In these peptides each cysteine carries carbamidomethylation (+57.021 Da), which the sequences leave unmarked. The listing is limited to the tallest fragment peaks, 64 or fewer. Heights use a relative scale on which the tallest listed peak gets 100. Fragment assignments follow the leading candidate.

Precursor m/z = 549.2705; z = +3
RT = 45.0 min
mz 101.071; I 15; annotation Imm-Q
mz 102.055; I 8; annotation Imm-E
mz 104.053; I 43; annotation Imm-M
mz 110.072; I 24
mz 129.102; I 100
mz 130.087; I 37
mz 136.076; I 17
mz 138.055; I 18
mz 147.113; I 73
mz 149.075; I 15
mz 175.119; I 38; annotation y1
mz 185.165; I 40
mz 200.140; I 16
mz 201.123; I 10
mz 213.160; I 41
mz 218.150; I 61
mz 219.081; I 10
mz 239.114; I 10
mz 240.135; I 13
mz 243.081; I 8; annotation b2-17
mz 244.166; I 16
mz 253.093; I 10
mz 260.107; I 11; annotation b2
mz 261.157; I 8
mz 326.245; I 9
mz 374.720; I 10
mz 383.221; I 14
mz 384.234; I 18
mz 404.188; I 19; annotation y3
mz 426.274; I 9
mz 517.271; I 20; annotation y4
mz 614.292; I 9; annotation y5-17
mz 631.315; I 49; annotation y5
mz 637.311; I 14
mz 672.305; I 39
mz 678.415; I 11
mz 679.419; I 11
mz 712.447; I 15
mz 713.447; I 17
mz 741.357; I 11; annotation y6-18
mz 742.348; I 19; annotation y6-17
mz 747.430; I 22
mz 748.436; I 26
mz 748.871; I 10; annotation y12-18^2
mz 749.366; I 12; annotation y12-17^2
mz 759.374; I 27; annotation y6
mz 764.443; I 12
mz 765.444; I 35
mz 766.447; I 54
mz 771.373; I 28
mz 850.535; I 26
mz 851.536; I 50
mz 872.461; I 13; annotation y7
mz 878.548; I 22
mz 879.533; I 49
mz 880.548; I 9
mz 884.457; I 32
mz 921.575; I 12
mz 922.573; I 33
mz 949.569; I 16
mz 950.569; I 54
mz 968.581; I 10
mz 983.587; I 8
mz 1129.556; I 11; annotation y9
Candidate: MQEKEQLQNLNDR
Posterior probability: 99%
PTMs: none
Bonds covered: 8 of 12
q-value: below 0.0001
Source protein: IF rod domain-containing protein (DPMN_107716, A0A9D4QLA8)
Residues: 46-58

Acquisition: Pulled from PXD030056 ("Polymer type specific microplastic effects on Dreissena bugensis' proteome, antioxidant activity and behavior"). organism=Dreissena rostriformis bugensis. Sample details: material: digestive gland. Proteins were subjected to digestion with trypsin. The instrument used was Q Exactive HF-X.